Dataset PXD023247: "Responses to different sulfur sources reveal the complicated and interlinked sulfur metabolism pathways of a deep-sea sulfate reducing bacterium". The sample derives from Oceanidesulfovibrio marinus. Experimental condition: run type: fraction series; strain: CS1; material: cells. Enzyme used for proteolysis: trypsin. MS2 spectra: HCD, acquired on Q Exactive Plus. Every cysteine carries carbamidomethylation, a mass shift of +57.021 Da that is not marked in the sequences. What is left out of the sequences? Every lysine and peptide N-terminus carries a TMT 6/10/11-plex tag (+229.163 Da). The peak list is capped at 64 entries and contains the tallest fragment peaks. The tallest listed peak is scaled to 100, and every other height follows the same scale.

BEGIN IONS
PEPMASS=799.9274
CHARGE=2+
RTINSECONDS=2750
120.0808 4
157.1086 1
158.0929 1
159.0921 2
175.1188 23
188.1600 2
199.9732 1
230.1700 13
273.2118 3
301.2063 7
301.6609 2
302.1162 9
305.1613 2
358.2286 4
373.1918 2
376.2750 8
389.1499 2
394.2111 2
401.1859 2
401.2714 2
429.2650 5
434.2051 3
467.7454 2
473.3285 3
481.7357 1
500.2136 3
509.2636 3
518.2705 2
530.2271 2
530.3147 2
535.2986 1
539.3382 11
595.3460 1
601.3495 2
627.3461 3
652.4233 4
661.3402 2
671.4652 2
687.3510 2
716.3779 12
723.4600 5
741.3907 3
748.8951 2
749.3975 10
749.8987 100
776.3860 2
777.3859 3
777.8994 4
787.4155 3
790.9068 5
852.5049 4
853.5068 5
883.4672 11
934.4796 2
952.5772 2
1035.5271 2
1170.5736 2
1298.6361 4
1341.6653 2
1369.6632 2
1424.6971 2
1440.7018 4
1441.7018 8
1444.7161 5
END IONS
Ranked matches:
* AGATADAFTLFER - 0.99
PTMs: only the fixed ones; Precursor mass error: +6.2 ppm; Intensity explained: 30%; Cleavages seen: 10 of 12; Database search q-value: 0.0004; From protein: ATP-dependent protease subunit HslV (hslV, A0ABX6NDV0); Organism: Oceanidesulfovibrio marinus
Matched peaks:
120.0808  Imm-F
157.1086  y1-H2O+
158.0929  y1-NH3+
175.1188  y1+
230.1700  tag ion
273.2118  a1+
301.2063  b1+
358.2286  b2+
401.2714  a3+
429.2650  b3+
434.2051  y3-NH3+
530.3147  b4+
601.3495  b5+
716.3779  b6+
787.4155  b7+
883.4672  y7+
934.4796  b8+
1035.5271  b9+
1170.5736  y10+
1298.6361  y12+